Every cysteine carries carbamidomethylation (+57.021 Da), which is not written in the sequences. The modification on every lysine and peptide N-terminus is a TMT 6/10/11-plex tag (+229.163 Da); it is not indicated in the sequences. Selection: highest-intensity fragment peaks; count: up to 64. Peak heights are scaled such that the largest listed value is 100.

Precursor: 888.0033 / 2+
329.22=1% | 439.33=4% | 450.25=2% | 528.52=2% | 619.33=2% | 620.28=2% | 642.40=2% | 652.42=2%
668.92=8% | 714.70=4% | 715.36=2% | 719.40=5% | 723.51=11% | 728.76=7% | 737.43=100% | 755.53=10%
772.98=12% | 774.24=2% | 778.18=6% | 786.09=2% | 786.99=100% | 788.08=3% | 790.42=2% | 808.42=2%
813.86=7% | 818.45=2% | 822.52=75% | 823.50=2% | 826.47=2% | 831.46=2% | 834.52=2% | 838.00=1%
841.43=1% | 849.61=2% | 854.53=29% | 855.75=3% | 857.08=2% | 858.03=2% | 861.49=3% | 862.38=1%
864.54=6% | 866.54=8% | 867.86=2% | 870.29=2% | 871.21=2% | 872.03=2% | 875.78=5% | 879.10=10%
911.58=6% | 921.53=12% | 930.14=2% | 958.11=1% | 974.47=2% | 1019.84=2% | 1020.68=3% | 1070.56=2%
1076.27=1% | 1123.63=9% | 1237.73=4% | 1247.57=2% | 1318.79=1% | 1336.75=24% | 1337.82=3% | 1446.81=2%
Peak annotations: 439.33 = y4+; 652.42 = y6+; 864.54 = y8+; 921.53 = y9+; 1020.68 = y10+; 1446.81 = y14+; 755.53 = b5+; 854.53 = b6+; 911.58 = b7+; 1123.63 = b9+; 1237.73 = b10+; 1336.75 = b11+; 786.99 = b13++; 822.52 = b14++; 1318.79 = b11-H2O+; 737.43 = b5-H2O+ or b12++; 879.10 = precursor-H2O++; 1337.82 = b11+ isotope
Best candidate: VAQNLVGPDNVHVAL - 99%
Molecular formula: C76[13C]4H132N21[15N]O23
Precursor mass error: -1.1 ppm
Intensity explained: 74%
Cleavages seen: 9 of 14
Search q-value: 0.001
Protein: Structural maintenance of chromosomes protein 2 (SMC2, O95347)
Position in protein: 593-607
Neutral mass: 1773.992 Da

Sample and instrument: organism=Homo sapiens. Experimental condition: fraction: 2. The digest was prepared with trypsin. The peptide ions were fragmented by CID; the mass spectrometer was Orbitrap Fusion Lumos. Fragment tolerance: 0.5 m/z.